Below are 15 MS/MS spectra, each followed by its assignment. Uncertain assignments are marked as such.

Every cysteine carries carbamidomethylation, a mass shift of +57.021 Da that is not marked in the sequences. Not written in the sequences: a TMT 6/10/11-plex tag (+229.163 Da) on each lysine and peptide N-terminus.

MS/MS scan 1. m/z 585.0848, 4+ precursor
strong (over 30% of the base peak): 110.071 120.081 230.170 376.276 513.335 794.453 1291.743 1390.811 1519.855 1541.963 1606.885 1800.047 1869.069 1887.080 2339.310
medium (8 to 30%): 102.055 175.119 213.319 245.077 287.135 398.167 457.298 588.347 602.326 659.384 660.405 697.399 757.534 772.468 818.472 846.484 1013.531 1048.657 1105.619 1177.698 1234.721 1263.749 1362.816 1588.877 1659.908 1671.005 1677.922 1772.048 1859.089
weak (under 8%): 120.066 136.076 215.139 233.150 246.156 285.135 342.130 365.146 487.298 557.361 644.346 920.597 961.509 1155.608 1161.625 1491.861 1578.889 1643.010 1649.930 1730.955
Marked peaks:
102.06 imm. E
110.07 imm. H
120.08 imm. F
136.08 imm. Y
230.17 intact tag
285.14 int(FH)
376.28 y1
513.34 y2
660.41 y3
757.53 b3
818.47 y5
920.60 b4
1048.66 b5
1177.70 b6
1234.72 b7
1263.75 a8
1291.74 b8
1362.82 a9
1390.81 b9
1491.86 a10
1519.86 b10
1578.89 a11
1588.88 b11-H2O
1606.89 b11
1649.93 a12
1659.91 b12-H2O
1677.92 b12
ID: GLKYQEGGVESAFHK - 99%
Precursor mass error: +0.2 ppm
Intensity explained: 52%
From protein: Macrophage-capping protein (CAPG, P40121)
Residues: 113-127
Order not fixed by the main ion series: G1-K3

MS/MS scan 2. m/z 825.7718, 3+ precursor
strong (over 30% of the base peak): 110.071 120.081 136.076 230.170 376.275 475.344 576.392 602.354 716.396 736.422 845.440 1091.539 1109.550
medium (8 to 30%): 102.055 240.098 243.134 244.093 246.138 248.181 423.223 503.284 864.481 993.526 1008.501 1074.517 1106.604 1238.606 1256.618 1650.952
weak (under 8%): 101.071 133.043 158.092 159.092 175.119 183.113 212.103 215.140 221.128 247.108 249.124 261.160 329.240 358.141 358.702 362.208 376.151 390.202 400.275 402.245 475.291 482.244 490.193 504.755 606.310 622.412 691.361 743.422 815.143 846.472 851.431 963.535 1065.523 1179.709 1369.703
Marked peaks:
101.07 imm. Q
102.06 imm. E
120.08 imm. F
133.04 imm. C(cam)
136.08 imm. Y
215.14 int(LE-CO)
221.13 int(TF-CO)
230.17 intact tag
243.13 int(LE)
244.09 int(NE)
249.12 int(TF)
261.16 int(FL)
362.21 a1
376.28 y1
390.20 b1
475.29 a2
475.34 y2
503.28 b2
576.39 y3
602.35 b3
716.40 b4
736.42 y4
845.44 b5
846.47 y5-H2O
864.48 y5
993.53 y6
1008.50 b6
1091.54 b7-H2O
1106.60 y7
1109.55 b7
1238.61 b8-H2O
1256.62 b8
1369.70 b9
ID: CIVNEYTFLLEQCTVK - 99%
Precursor mass error: -0.8 ppm
Intensity explained: 78%
From protein: Sterile alpha motif domain-containing protein 9 (SAMD9, Q5K651)
Residues: 1364-1379
Order not fixed by the main ion series: none

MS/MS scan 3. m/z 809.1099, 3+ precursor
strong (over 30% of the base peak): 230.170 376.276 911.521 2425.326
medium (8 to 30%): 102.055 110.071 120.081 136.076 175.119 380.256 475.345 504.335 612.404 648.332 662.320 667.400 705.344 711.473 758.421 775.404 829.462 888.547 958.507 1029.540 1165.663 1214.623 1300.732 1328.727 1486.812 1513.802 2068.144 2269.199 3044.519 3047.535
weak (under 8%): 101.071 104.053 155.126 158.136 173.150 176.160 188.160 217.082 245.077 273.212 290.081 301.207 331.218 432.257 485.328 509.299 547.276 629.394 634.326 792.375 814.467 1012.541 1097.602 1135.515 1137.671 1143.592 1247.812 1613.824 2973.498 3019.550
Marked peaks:
101.07 imm. Q
102.06 imm. E
120.08 imm. F
136.08 imm. Y
230.17 intact tag
273.21 a1
301.21 b1
376.28 y1
504.34 y2
667.40 y3
814.47 y4
911.52 y5
1097.60 y6
1137.67 a6
1165.66 b6
1300.73 a7
1328.73 b7
2425.33 prec
ID: ANTYEKYWPFYQK - 99%
Precursor mass error: -0.3 ppm
Intensity explained: 46%
From protein: Glycine amidinotransferase, mitochondrial (GATM, P50440)
Residues: 97-109
Order not fixed by the main ion series: N2-K6

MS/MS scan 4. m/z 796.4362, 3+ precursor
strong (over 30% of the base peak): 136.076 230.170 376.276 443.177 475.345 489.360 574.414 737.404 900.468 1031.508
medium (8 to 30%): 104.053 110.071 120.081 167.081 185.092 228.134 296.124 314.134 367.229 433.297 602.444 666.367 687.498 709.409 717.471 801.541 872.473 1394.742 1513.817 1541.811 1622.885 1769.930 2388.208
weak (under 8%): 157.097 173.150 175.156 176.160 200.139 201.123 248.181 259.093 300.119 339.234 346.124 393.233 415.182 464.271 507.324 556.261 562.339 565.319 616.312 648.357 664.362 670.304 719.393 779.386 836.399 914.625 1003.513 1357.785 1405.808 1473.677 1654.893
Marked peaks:
104.05 imm. M
136.08 imm. Y
157.10 int(PS-CO)
167.08 int(PS-H2O)
185.09 int(PS)
200.14 int(IN-CO)
228.13 int(IN)
230.17 intact tag
259.09 int(EE)
296.12 int(PSE-H2O)
314.13 int(PSE)
346.12 int(SEE)
376.28 y1
393.23 b1
443.18 int(PSEE)
464.27 b2
475.35 y2
556.26 int(PSEEI)
565.32 b3
574.41 y3
648.36 b4-H2O
666.37 b4
670.30 int(PSEEIN)
687.50 y4
709.41 a5
719.39 b5-H2O
737.40 b5
801.54 y5
872.47 a6
900.47 b6
914.63 y6
1003.51 a7
1031.51 b7
1473.68 b11
ID: YATTAYMPSEEINLVVK - 99%
Precursor mass error: +0.3 ppm
Intensity explained: 71%
From protein: Alpha-2-macroglobulin-like protein 1 (A2ML1, A8K2U0)
Residues: 1251-1267
Order not fixed by the main ion series: P8-E11

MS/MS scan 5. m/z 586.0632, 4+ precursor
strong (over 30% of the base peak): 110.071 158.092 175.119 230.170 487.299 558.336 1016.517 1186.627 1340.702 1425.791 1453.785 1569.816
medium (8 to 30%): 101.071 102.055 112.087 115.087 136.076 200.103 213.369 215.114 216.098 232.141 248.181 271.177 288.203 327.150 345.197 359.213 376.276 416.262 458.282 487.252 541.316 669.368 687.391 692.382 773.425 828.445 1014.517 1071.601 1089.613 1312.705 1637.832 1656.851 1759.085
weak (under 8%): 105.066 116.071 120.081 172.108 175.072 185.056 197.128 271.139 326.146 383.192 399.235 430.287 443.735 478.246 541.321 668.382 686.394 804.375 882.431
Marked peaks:
101.07 imm. Q
102.06 imm. E
112.09 imm. R-NH3
158.09 y1-NH3
172.11 int(QA-CO)
175.12 y1
200.10 int(QA)
216.10 int(SQ)
230.17 intact tag
271.14 int(QAA)
271.18 y2-NH3
288.20 y2
359.21 b1
383.19 int(DPGL)
399.24 y3-NH3
416.26 y3
430.29 a2
458.28 b2
487.30 y4
541.32 b3-H2O
558.34 y5
686.39 y6
687.39 b4
773.43 y7
1071.60 b7
1186.63 b8
1312.71 a10
1340.70 b10
1425.79 a11
1453.79 b11
1637.83 b13-H2O
ID: EVTQVERDPGLDSQAAQLR - 99%
Precursor mass error: +0.0 ppm
Intensity explained: 61%
From protein: Envoplakin (EVPL, Q92817)
Residues: 1018-1036
Order not fixed by the main ion series: T3-Q4, V5-R7, P9-G10

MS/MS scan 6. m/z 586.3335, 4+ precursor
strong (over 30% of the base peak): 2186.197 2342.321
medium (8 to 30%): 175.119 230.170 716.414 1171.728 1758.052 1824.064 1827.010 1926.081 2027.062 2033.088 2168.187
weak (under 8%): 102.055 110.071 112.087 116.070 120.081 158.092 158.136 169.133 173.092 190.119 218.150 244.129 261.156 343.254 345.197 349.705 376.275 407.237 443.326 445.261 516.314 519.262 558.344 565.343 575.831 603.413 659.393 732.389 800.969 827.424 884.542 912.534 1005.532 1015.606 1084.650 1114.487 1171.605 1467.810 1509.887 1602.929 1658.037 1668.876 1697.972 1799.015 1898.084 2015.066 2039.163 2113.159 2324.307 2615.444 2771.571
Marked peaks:
102.06 imm. E
112.09 imm. R-NH3
120.08 imm. F
158.09 y1-NH3
175.12 y1
230.17 intact tag
516.31 y4
519.26 b3
732.39 y6
912.53 y11^2
1509.89 b7
1697.97 b9
1799.02 a10
1824.06 y11
1827.01 b10
1898.08 a11
1926.08 b11
2039.16 b12
2342.32 prec
ID: SSDKFKETSEVLER - 99%
Precursor mass error: -2.1 ppm
Intensity explained: 44%
From protein: Phosphatase and actin regulator 4 (PHACTR4, Q8IZ21)
Residues: 54-67
Order not fixed by the main ion series: S1-D3, K4-E7

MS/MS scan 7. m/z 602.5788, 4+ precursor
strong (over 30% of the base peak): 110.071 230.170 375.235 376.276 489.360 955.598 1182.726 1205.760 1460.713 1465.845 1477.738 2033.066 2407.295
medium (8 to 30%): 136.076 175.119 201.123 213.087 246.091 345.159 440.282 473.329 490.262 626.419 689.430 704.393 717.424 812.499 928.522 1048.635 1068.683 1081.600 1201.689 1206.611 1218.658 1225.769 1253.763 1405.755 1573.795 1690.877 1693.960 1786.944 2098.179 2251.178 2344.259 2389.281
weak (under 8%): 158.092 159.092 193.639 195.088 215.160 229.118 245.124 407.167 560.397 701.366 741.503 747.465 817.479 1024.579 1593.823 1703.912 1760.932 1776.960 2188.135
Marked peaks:
158.09 y1-NH3
175.12 y1
193.64 b1^2
230.17 intact tag
928.52 b6
1593.82 y12
1760.93 b14
2407.30 prec
ID: RQNSVNSGM(ox)LLPMSKDR - 35% or RQNSVNSGMLLPM(ox)SKDR - 25%
Positional isomers that this scan does not fully resolve.

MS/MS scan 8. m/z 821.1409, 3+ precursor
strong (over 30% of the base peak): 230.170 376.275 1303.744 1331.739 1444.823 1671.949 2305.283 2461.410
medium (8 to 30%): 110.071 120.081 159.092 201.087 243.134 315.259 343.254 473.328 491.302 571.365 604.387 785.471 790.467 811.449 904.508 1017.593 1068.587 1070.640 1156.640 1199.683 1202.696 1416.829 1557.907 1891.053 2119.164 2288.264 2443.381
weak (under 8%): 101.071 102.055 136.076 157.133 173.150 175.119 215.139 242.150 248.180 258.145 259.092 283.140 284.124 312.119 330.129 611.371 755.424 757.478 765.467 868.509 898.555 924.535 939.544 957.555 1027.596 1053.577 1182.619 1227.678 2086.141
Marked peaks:
102.06 imm. E
159.09 imm. W
215.14 int(EI-CO)
230.17 intact tag
243.13 int(EI)
315.26 a1
343.25 b1
376.28 y1
491.30 y2
571.37 b3
604.39 y3
790.47 y4
904.51 y5
1017.59 y6
1070.64 b5-H2O
1202.70 b6
1303.74 a7
1331.74 b7
1416.83 a8
1444.82 b8
1557.91 b9
1671.95 b10
1891.05 y11
2086.14 b13
2119.16 y13
2461.41 prec
ID: ILDKCNEIINWLDK - 99%
Precursor mass error: -0.4 ppm
Intensity explained: 68%
From protein: Heat shock cognate 71 kDa protein (HSPA8, P11142)
Residues: 570-583
Order not fixed by the main ion series: L2-D3, K4-N6

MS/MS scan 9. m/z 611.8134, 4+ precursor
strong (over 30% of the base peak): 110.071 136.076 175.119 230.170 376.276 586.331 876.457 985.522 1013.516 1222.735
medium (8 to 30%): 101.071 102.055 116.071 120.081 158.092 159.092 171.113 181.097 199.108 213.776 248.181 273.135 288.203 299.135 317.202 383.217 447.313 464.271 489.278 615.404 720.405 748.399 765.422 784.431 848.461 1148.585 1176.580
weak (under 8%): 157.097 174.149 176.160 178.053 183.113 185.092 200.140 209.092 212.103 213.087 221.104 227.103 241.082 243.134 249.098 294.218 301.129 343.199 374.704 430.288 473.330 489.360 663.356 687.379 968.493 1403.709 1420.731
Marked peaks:
101.07 imm. Q
102.06 imm. E
110.07 imm. H
120.08 imm. F
136.08 imm. Y
157.10 int(PS-CO)
158.09 y1-NH3
171.11 int(LG)
175.12 y1
181.10 int(PT-H2O)
185.09 int(PS)
199.11 int(PT)
209.09 int(EP-H2O)
227.10 int(EP)
230.17 intact tag
273.14 int(HY-CO)
288.20 y2
299.14 int(PSN)
301.13 int(HY)
317.20 b1
374.70 b4^2
464.27 b2
489.28 y4
586.33 y5
687.38 y6
720.41 a4
748.40 b4
784.43 y7
848.46 a5
876.46 b5
985.52 a6
1013.52 b6
1148.59 a7
1176.58 b7
1403.71 b10
ID: SFFHQHYLGGQEPTPSNIR - 99%
Precursor mass error: +0.4 ppm
Intensity explained: 73%
From protein: Large proline-rich protein BAG6 (BAG6, P46379)
Residues: 787-805
Order not fixed by the main ion series: F3-H4, L8-G10, Q11-E12, S16-N17

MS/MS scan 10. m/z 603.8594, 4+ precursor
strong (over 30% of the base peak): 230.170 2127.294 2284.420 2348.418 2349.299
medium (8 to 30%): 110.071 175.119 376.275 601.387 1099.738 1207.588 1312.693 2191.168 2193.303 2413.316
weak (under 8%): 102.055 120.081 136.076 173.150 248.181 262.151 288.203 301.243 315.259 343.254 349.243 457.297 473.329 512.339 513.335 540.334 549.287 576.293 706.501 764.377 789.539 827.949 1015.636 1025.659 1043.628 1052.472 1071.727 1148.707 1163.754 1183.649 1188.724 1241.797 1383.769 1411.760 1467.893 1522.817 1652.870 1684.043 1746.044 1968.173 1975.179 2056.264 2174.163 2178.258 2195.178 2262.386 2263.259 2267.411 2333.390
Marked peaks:
102.06 imm. E
120.08 imm. F
230.17 intact tag
349.24 a1
376.28 y1
601.39 y3
706.50 a2
1043.63 b5-CH4SO
1071.73 y5
1241.80 y7-CH4SO
1467.89 y9-CH4SO
ID: FKM(ox)PEM(ox)SIKPQK - 90%
Precursor mass error: -0.3 ppm
Intensity explained: 15%
From protein: Neuroblast differentiation-associated protein AHNAK (AHNAK, Q09666)
Residues: 1439-1450
Order not fixed by the main ion series: F1-S7, I8-K9, P10-Q11

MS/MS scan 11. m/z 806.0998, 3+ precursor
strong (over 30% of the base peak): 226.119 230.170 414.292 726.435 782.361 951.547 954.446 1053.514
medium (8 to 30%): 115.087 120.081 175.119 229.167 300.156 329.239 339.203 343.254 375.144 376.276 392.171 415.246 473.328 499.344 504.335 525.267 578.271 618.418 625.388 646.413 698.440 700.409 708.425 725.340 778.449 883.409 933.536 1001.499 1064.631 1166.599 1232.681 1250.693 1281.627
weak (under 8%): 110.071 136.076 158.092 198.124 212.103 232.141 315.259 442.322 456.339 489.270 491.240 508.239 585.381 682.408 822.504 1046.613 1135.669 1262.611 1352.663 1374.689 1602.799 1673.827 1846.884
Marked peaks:
120.08 imm. F
158.09 y1-NH3
175.12 y1
198.12 int(PQ-CO)
212.10 int(PN)
226.12 int(PQ)
230.17 intact tag
232.14 y2
300.16 int(LAD)
315.26 a1
339.20 int(PQL)
343.25 b1
375.14 y3-NH3
392.17 y3
414.29 b2
491.24 y4
525.27 int(PQLAD)
578.27 y5
625.39 b4
698.44 a5
708.43 b5-H2O
725.34 y6
726.44 b5
782.36 y7
883.41 y8
933.54 b7-H2O
951.55 b7
954.45 y9
1046.61 b8-H2O
1053.51 y10
1064.63 b8
1135.67 b9
1166.60 y11
1232.68 b10-H2O
1250.69 b10
1281.63 y12
1352.66 y13
1673.83 y16-NH3
ID: IAPNTPQLADIVATGFSVCGR - 99%
Precursor mass error: -0.3 ppm
Intensity explained: 75%
From protein: BOS complex subunit NOMO2 (NOMO2, Q5JPE7)
Residues: 393-413
Order not fixed by the main ion series: P3-N4, P6-Q7

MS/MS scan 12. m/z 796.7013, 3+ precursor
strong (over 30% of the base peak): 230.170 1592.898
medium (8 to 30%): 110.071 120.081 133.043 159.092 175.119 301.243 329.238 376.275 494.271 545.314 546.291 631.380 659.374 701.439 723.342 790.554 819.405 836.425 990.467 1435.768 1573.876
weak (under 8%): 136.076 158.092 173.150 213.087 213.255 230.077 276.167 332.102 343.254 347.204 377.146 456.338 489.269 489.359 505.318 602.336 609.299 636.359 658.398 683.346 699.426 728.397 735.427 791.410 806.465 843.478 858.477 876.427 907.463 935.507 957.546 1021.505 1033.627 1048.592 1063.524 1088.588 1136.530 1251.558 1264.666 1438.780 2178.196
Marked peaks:
120.08 imm. F
133.04 imm. C(cam)
158.09 y1-NH3
175.12 y1
230.17 intact tag
276.17 y2
301.24 a1
329.24 b1
332.10 int(CGN)
347.20 y3
377.15 int(NFD)
489.27 b2
494.27 y4
546.29 b3
609.30 y5
631.38 a4
659.37 b4
723.34 y6
791.41 a5
819.41 b5
836.43 y7
876.43 b6
907.46 y8
990.47 b7
1021.51 y9
1136.53 y10
1251.56 y11
ID: VCGLCGNFDDNAINDFATR - 99%
Precursor mass error: -0.7 ppm
Intensity explained: 47%
From protein: Mucin-5B (MUC5B, Q9HC84)
Residues: 1022-1040
Order not fixed by the main ion series: none

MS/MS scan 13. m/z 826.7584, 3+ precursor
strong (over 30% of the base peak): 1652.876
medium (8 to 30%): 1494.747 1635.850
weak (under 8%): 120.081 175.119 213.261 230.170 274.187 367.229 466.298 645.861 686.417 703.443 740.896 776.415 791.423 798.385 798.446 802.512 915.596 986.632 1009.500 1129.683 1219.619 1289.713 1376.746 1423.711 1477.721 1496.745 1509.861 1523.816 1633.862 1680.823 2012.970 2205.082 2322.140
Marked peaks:
120.08 imm. F
175.12 y1
230.17 intact tag
274.19 y2
367.23 b1
466.30 b2
798.45 b5
1509.86 b10
1680.82 y12
2012.97 y15
2205.08 b15
ID: HVFGQPAKADQCYEDVR - 90%
Precursor mass error: +0.3 ppm
Intensity explained: 14%
From protein: Coronin-1A (CORO1A, P31146)
Residues: 13-29
Order not fixed by the main ion series: F3-Q5, P6-D10, Q11-D15

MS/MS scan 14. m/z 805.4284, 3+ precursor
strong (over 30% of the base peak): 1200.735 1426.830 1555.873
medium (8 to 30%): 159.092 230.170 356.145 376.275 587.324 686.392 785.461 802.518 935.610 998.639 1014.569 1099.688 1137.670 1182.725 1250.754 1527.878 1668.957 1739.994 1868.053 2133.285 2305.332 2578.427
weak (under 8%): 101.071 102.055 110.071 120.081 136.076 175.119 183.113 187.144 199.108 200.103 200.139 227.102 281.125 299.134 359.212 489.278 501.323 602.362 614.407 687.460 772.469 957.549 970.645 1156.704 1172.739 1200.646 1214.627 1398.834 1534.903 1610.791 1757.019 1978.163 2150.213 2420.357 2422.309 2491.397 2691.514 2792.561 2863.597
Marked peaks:
101.07 imm. Q
102.06 imm. E
159.09 imm. W
175.12 y1
230.17 intact tag
359.21 b1
489.28 y5
587.32 b3
602.36 y6
686.39 b4
772.47 y8
785.46 b5
957.55 y10
1014.57 y11
1200.65 y12
1214.63 b9
ID: EVEVVPSNMWGGQGLLGASVR - 99%
Precursor mass error: +0.3 ppm
Intensity explained: 23%
From protein: Golgi reassembly-stacking protein 1 (GORASP1, Q9BQQ3)
Residues: 81-101
Order not fixed by the main ion series: V2-E3, P6-M9, G12-Q13, G14-L15, G17-V20

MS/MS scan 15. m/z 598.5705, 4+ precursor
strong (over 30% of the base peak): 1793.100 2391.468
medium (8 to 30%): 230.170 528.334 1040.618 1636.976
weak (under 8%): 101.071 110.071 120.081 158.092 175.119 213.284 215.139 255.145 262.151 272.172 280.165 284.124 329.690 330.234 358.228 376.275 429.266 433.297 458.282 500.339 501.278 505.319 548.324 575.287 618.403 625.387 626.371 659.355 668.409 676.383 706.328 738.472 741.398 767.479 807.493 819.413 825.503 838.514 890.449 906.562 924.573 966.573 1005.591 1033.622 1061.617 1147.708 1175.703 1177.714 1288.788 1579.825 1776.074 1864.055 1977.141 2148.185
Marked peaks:
120.08 imm. F
158.09 y1-NH3
175.12 y1
230.17 intact tag
458.28 b2
501.28 y5
626.37 b4
659.36 y10-NH3^2
741.40 b5
1579.83 y13
ID: VEPADASGTEKAFEPATGR - 90%
Precursor mass error: +1.9 ppm
Intensity explained: 10%
From protein: 4-trimethylaminobutyraldehyde dehydrogenase (ALDH9A1, P49189)
Residues: 20-38
Order not fixed by the main ion series: V1-E2, P3-A4, S7-E14, P15-G18

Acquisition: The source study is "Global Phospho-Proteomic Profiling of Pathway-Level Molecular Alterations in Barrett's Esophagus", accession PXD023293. The sample material stems from Homo sapiens. The peptides come from proteins digested with trypsin. Instrument = Q Exactive HF-X. Fragment m/z values are singly charged equivalents where a charge could be assigned, and as recorded otherwise.